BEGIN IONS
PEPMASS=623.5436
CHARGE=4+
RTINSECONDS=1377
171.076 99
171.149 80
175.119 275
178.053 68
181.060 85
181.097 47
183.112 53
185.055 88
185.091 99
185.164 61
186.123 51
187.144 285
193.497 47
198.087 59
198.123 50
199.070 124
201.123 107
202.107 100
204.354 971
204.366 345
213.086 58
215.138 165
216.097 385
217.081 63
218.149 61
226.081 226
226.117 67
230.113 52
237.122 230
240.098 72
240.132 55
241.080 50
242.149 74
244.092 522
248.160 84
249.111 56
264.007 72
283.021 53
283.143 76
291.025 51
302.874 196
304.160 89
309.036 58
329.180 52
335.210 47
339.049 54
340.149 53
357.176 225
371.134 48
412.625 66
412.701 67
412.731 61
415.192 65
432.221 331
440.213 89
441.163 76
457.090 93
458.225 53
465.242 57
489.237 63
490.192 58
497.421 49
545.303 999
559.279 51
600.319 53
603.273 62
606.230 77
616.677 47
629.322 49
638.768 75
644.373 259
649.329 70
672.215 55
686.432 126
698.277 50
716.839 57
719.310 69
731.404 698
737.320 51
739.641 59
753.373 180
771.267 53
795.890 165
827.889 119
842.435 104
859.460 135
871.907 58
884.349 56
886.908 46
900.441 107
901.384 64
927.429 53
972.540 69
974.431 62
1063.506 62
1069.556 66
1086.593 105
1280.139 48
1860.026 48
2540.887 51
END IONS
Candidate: NELTYQM(+15.99)EQDHNLQSVLQER (very high)
Formula: C103H163N31O39S | Theoretical neutral mass: 2490.1445 Da | Mass error: +0.3 ppm | Protein match: ATP-dependent RNA helicase A (Dhx9, O70133) | Organism: Mus musculus | Measured neutral mass: 2490.145 Da | Order not shown by the fragments: N1-E2, Y5-Q6, M7-H11
Peak annotations: y4 545.303, y6 731.404, b2 244.092, a2 216.097, y3 432.221, int(LT-CO) 187.144, y1 175.119, y5 644.373, b2-H2O 226.081, b3 357.176, int(LT) 215.138, y7 859.460, y9 1086.593, y7-NH3 842.435, y2 304.160, b4-H2O 440.213, int(LQ) 242.149, y8 972.540, y9-NH3 1069.556, y3-NH3 415.192, b5-H2O 603.273, y14++ 871.907, b4 458.225, b3-NH3 340.149, y15-NH3++ 927.429, a3 329.180

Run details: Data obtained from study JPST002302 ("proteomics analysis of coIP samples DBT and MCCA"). The sample comes from Mus musculus. Experimental condition: treatment: anti-MCCA antibody pull-down. The protease used was trypsin. MS/MS on Q Exactive, fragmentation by HCD.